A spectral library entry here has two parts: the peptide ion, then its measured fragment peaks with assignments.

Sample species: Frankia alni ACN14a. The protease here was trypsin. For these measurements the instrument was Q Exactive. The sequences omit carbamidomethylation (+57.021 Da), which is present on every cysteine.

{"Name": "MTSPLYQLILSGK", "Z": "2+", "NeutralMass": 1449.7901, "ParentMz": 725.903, "x": [104.05, 110.07, 112.08, 120.08, 129.10, 130.09, 136.08, 147.11, 157.10, 157.13, 159.09, 160.08, 167.08, 171.08, 173.13, 175.12, 183.15, 185.09, 185.16, 186.12, 187.09, 189.09, 201.12, 204.13, 205.10, 211.14, 215.08, 215.14, 227.17, 229.12, 233.10, 242.15, 249.16, 252.17, 270.11, 274.12, 280.17, 284.11, 291.17, 292.13, 298.18, 302.12, 312.19, 320.13, 355.23, 374.21, 386.24, 404.25, 405.21, 433.24, 461.24, 468.31, 474.31, 502.27, 517.33, 518.30, 566.34, 587.35, 589.31, 598.33, 600.85, 609.86, 613.36, 615.35, 630.42, 684.37, 700.43, 702.39, 728.43, 740.46, 741.45, 742.45, 758.48, 773.45, 797.45, 798.44, 803.42, 815.47, 816.46, 829.44, 841.51, 845.45, 853.95, 854.46, 886.53, 904.49, 910.54, 921.54, 928.55, 985.55, 1001.56, 1026.59, 1034.63, 1044.60, 1100.62, 1131.68, 1171.67, 1218.71, 1272.72, 1319.77], "intensity": [32, 5, 5, 7, 18, 4, 9, 12, 22, 2, 3, 60, 5, 13, 2, 7, 61, 19, 8, 6, 3, 3, 9, 22, 41, 47, 58, 2, 4, 4, 30, 4, 4, 4, 4, 3, 32, 4, 49, 8, 17, 48, 4, 4, 6, 12, 4, 46, 16, 2, 5, 2, 5, 21, 27, 11, 61, 3, 8, 3, 8, 14, 4, 25, 29, 5, 4, 15, 20, 4, 13, 4, 38, 5, 3, 2, 3, 12, 3, 5, 5, 4, 3, 5, 4, 6, 4, 100, 7, 2, 6, 4, 32, 2, 4, 57, 3, 27, 4, 8], "annotation": ["immonium M", "", "", "", "y1-H2O", "y1-NH3", "immonium Y", "y1", "", "", "", "", "internal SP-H2O", "internal TS-H2O", "internal LS-CO", "", "internal PL-CO", "internal SP", "", "y2-H2O", "", "internal TS", "internal LS", "y2", "a2", "internal PL", "b2-H2O", "", "internal LI", "", "b2", "internal QL", "", "", "", "", "internal SPL-H2O", "", "y3", "internal YQ", "internal SPL", "b3-H2O", "", "b3", "internal QLI", "internal PLY", "y4-H2O", "y4", "", "", "internal SPLY", "", "", "internal PLYQ", "y5", "internal LYQL", "y10 2+", "", "", "", "y11-H2O 2+", "y11 2+", "", "internal PLYQL", "y6", "", "", "", "internal PLYQLI", "y7-H2O", "y7-NH3", "", "y7", "", "", "", "", "", "", "", "", "", "", "", "", "", "", "y8", "", "", "", "", "y9", "", "", "y10", "", "y11", "", "y12"]}
ID confidence: near certain

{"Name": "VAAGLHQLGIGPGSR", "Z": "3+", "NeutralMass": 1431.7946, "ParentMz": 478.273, "x": [101.07, 102.06, 104.05, 110.07, 112.09, 115.09, 120.08, 129.07, 129.10, 136.08, 143.12, 155.08, 157.10, 157.13, 158.09, 159.08, 169.13, 171.11, 175.12, 183.15, 185.09, 185.16, 187.07, 191.12, 197.13, 201.12, 205.10, 208.62, 211.14, 213.16, 215.50, 217.14, 229.12, 230.11, 232.14, 235.11, 241.66, 242.15, 245.13, 255.14, 266.12, 272.17, 300.16, 319.17, 324.66, 351.21, 379.21, 411.25, 412.73, 416.23, 417.22, 428.24, 434.22, 469.27, 473.24, 474.26, 482.31, 493.76, 494.79, 503.30, 507.27, 511.28, 532.24, 545.31, 553.34, 567.29, 567.82, 586.21, 587.33, 591.29, 596.33, 602.33, 607.33, 610.37, 614.29, 631.32, 631.85, 639.35, 643.36, 652.88, 657.25, 667.37, 690.36, 711.42, 721.40, 728.29, 743.43, 755.40, 756.44, 770.38, 781.42, 788.40, 803.45, 824.44, 842.46, 867.47, 884.49, 894.50, 1017.55, 1021.55], "intensity": [13, 3, 5, 17, 3, 4, 9, 8, 5, 5, 18, 3, 5, 8, 4, 6, 35, 19, 37, 5, 3, 7, 3, 3, 5, 14, 3, 3, 3, 5, 3, 42, 6, 4, 6, 3, 5, 4, 11, 6, 3, 3, 3, 3, 3, 3, 4, 15, 8, 5, 4, 4, 3, 4, 11, 8, 29, 3, 7, 37, 3, 8, 5, 8, 3, 4, 7, 4, 4, 4, 100, 3, 3, 16, 8, 3, 8, 3, 11, 23, 6, 7, 4, 66, 5, 9, 5, 4, 10, 7, 8, 7, 3, 4, 12, 3, 9, 3, 4, 3], "annotation": ["immonium Q", "", "", "immonium H", "immonium R-NH3", "", "", "", "", "", "a2", "", "", "", "y1-NH3", "", "", "b2", "y1", "", "", "", "", "", "", "", "", "y4 2+", "", "", "", "", "", "", "", "", "", "b3", "", "", "", "", "", "y3", "", "", "internal LHQ", "", "", "y4", "", "", "", "", "y5", "", "", "", "", "", "", "y10 2+", "", "", "", "", "y11 2+", "", "y12-H2O 2+", "", "y12 2+", "", "", "", "", "", "y13 2+", "", "y7", "", "", "y14 2+", "", "", "", "", "", "", "y8", "", "", "", "", "", "", "y9-NH3", "y9", "", "", "y10"]}
ID confidence: near certain

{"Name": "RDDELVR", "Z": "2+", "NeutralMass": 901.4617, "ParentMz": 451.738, "x": [70.07, 72.08, 74.06, 84.04, 84.08, 86.09, 86.10, 88.04, 101.07, 102.06, 110.07, 112.09, 115.09, 116.07, 129.10, 147.11, 158.09, 171.11, 175.12, 185.17, 208.11, 209.09, 213.16, 215.14, 215.36, 215.38, 255.15, 272.14, 272.17, 302.97, 323.13, 329.18, 387.16, 387.27, 408.73, 422.21, 442.21, 442.72, 443.22, 449.19, 458.27, 516.21, 516.31, 533.27, 572.27, 602.29, 629.29, 631.34, 676.32, 691.28, 700.36, 703.35, 728.35, 746.37], "intensity": [57, 62, 13, 5, 32, 4, 70, 4, 4, 6, 15, 20, 13, 6, 36, 5, 21, 4, 100, 51, 7, 5, 5, 4, 6, 12, 7, 5, 16, 6, 16, 6, 11, 17, 4, 7, 24, 15, 52, 13, 4, 20, 16, 6, 4, 16, 23, 6, 6, 35, 8, 4, 17, 6], "annotation": ["", "immonium V", "", "immonium E-H2O", "", "", "immonium L/I", "immonium D", "", "immonium E", "", "immonium R-NH3", "", "", "", "", "y1-NH3", "", "y1", "internal LV-CO", "", "", "internal LV", "", "", "", "", "b2", "", "", "", "", "b3", "y3", "", "", "", "", "precursor-NH3 2+", "", "", "b4", "y4", "", "", "", "b5", "y5", "", "", "a6", "", "b6", "y6"]}
ID confidence: very likely
Other contenders: RDEDLVR | long shot

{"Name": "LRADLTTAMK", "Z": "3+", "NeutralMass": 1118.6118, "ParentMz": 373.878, "x": [84.05, 84.08, 86.10, 88.04, 91.06, 93.06, 101.07, 104.05, 110.07, 112.09, 113.07, 115.09, 120.08, 127.09, 129.10, 130.09, 136.08, 141.07, 143.08, 143.12, 145.10, 147.11, 157.08, 157.10, 157.13, 158.09, 171.11, 173.09, 173.13, 175.09, 175.12, 185.09, 185.13, 187.11, 197.13, 199.18, 201.12, 215.34, 217.14, 225.62, 227.18, 228.63, 229.13, 232.14, 237.13, 245.13, 246.16, 253.17, 256.13, 260.14, 260.20, 261.09, 270.19, 270.98, 271.18, 272.17, 278.15, 285.01, 287.01, 288.20, 301.06, 312.69, 317.19, 320.17, 329.69, 335.70, 343.18, 344.68, 349.19, 350.22, 355.07, 357.07, 361.87, 363.22, 367.87, 368.21, 371.24, 384.28, 387.19, 389.73, 402.25, 416.26, 450.24, 456.26, 473.28, 487.30, 497.26, 498.25, 501.32, 502.31, 516.30, 534.31, 541.35, 551.29, 569.34, 591.29, 632.38, 639.34, 646.38, 652.38], "intensity": [7, 18, 100, 6, 23, 4, 5, 18, 5, 2, 2, 9, 14, 2, 27, 20, 6, 2, 2, 8, 7, 35, 2, 4, 6, 6, 5, 10, 6, 2, 47, 4, 5, 8, 7, 7, 4, 5, 10, 4, 5, 10, 8, 4, 11, 3, 4, 7, 2, 2, 4, 2, 6, 4, 14, 8, 24, 25, 53, 20, 6, 8, 13, 2, 8, 3, 4, 2, 19, 14, 34, 74, 4, 6, 2, 9, 8, 6, 2, 7, 4, 15, 24, 93, 2, 8, 2, 5, 7, 2, 5, 6, 2, 11, 26, 2, 5, 5, 12, 8], "annotation": ["", "immonium K-NH3", "immonium L/I", "immonium D", "", "", "", "immonium M", "", "immonium R-NH3", "", "", "", "b2-NH3 2+", "y1-H2O", "y1-NH3", "", "", "", "", "", "y1", "", "", "", "", "", "", "", "", "", "", "", "", "", "", "", "", "", "y4 2+", "", "b4 2+", "", "", "", "", "", "b2-NH3", "", "y2-H2O", "", "", "b2", "", "", "", "y2", "", "", "", "", "", "", "", "", "b6 2+", "internal RAD", "", "y3", "", "", "", "", "", "precursor-H2O 3+", "", "", "", "", "", "", "", "y4", "b4", "", "", "", "", "", "", "", "", "a5", "y5", "b5", "", "", "", "", "b6-H2O"]}
ID confidence: near certain